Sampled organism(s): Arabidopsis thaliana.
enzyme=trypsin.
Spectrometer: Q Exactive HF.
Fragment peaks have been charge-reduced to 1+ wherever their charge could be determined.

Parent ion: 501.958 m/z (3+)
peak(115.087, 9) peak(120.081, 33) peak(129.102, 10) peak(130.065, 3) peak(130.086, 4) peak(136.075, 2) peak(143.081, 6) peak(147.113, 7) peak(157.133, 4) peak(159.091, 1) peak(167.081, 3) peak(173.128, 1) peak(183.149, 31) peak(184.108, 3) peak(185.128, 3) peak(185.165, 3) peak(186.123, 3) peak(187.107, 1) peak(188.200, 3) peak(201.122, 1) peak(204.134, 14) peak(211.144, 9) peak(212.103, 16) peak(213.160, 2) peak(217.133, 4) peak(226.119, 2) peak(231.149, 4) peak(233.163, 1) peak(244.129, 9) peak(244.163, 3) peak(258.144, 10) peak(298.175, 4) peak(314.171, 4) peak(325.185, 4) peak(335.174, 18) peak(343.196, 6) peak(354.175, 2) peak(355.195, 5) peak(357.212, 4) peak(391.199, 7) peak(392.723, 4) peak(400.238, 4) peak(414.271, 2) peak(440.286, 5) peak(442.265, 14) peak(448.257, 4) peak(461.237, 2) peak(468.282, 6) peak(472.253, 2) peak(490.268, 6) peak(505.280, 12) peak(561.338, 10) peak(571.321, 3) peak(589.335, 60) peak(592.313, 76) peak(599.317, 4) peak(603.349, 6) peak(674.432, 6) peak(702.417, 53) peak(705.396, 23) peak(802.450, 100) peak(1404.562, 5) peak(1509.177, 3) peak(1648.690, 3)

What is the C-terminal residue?
Lysine, K.

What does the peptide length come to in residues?
Length: 14 residues.

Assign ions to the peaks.
ion	m/z
y1 +K	147.113
y2 +G	204.134
y3 +M	335.174
y4 +L	448.257
y5 +G	505.280
y6 +S	592.313
y7 +I	705.396
y8 +P	802.450
b2 +KD	244.129
b3 +V	343.196
b4 +V	442.265
b5 +F	589.335
b6 +L	702.417
b7++ +P	400.238
y1-H2O	129.102
y1-NH3	130.086
y2-H2O	186.123
y2-NH3	187.107
y8-H2O++	392.723
b2-H2O	226.119
b3-H2O	325.185
b5-H2O	571.321
a4	414.271
a5	561.338
int. IS-CO	173.128
int. LP-CO	183.149
int. IS	201.122
int. LP	211.144
int. ISG	258.144
int. PIS	298.175
int. DVV	314.171
int. PISG	355.195
int. DVVF	461.237
int. PISGL	468.282
int. PISGLM	599.317
immonium F	120.081

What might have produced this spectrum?
KDVVFLPISGLMGK (very high)

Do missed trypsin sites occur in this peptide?
The sequence shows 1: after K1.

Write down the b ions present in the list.
b2, b3, b4, b5, b6 and b7.

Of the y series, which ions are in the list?
y1, y2, y3, y4, y5, y6, y7 and y8.